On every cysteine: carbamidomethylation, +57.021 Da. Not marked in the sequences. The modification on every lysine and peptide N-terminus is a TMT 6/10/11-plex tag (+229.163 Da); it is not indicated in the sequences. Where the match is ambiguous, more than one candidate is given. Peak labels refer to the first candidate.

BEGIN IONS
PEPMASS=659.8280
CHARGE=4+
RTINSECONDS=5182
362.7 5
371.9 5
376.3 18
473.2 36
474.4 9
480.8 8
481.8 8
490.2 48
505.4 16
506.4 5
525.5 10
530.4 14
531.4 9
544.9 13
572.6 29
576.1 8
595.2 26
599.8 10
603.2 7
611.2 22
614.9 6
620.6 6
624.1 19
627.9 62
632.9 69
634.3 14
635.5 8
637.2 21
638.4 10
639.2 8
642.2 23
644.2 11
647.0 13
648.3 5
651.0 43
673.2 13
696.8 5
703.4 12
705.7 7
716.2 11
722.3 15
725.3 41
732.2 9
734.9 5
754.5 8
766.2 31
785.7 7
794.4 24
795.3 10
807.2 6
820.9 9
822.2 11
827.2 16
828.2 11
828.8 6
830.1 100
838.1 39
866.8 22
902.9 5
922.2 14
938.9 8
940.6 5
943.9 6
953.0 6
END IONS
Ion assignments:
376.3  y_1
473.2  b_3
505.4  y_2
506.4  y_2 13C
544.9  b_9-H2O^2
634.3  y_3
647.0  b_10^2
673.2  y_9^2
722.3  y_16^3
725.3  b_11^2
732.2  b_5
766.2  y_10^2
794.4  y_4 or y_11^2
830.1  b_13^2
838.1  y_12^2
922.2  b_15^2
953.0  y_14^2
Suggested sequence: GDAVCTESGWRPLPSCEEK (0.99)
Calculated monoisotopic mass: 2635.2776 Da
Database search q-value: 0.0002
From protein: Complement factor H (CFH, P08603)
Species: Homo sapiens
Observed mass: 2635.283 Da

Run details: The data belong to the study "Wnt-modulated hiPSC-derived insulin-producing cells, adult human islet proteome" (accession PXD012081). The sample material stems from Homo sapiens. Peptides were generated by digestion with trypsin. The measurements used Orbitrap Fusion as the mass spectrometer and CID for fragmentation. Low-resolution MS/MS; allow 0.5 m/z on fragment masses.